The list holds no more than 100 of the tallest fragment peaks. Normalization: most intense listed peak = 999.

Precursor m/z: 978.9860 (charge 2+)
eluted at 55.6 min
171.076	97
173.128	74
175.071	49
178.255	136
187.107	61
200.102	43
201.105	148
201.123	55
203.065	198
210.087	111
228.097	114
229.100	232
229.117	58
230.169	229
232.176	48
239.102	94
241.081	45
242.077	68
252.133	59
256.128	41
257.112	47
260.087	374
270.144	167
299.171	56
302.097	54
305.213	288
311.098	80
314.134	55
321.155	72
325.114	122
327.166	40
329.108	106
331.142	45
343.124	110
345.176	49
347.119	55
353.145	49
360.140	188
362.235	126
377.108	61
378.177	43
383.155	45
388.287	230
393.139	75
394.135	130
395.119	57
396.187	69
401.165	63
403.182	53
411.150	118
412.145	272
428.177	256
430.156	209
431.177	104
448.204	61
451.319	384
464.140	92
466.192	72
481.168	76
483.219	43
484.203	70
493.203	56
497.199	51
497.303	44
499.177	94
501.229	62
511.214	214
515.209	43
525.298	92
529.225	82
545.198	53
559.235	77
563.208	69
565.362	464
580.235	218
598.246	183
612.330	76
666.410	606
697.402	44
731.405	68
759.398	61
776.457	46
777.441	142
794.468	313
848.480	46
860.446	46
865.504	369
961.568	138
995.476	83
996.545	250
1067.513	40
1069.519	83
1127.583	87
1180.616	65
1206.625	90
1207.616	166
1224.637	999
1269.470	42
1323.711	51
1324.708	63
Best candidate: SDGSTVSVPMMAQTNK[TMTpro]
Estimated probability: 99%
Monoisotopic mass: 1955.9617 Da
Precursor mass error: -2.2 ppm
Matched intensity: 53%
Bonds covered: 12 of 15
Source protein: Plasminogen activator inhibitor 1 (SERPINE1, P05121)
Protein positions: 215-230
Measured neutral mass: 1955.957 Da
Residues the ladder does not order: S1-D2, T5-S7
Interpreted peaks:
1224.637 → y8
666.410 → y3
565.362 → y2
451.319 → y1
260.087 → b3
865.504 → y5
794.468 → y4
305.213 → whole tag
996.545 → y6
229.100 → int. PM
430.156 → b5-H2O
203.065 → b2
360.140 → int. PMM
1207.616 → y8-NH3
201.105 → int. PM-CO
777.441 → y4-NH3
329.108 → b4-H2O
431.177 → int. PMMA
1206.625 → y8-H2O
1127.583 → y7
529.225 → b6-H2O
559.235 → int. PMMAQ
173.128 → int. TV-CO
242.077 → b3-H2O
1324.708 → y9 13C
187.107 → int. VS
201.123 → int. TV
347.119 → b4
1323.711 → y9
345.176 → int. GSTV
175.071 → a2
848.480 → y5-NH3
776.457 → y4-H2O
331.142 → int. MAQ
200.102 → int. AQ

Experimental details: The sample was prepared from Homo sapiens. The study asks whether the natural product sanglifehrin A, which targets the collagen chaperone cyclophilin B, reduces collagen secretion by activated myofibroblasts. The secreted proteins of TGF-beta1-stimulated IMR-90 lung fibroblasts, with and without sanglifehrin A, were profiled by TMT-labelled quantitative proteomics. Each run holds a fraction of one multiplexed pool. Sample conditions: strain: IMR-90; material: lung fibroblast culture supernatant (secretome); method: TMT multiplexed, Orbitrap Fusion Lumos; extract: tryptic peptides. Digestion was done with trypsin.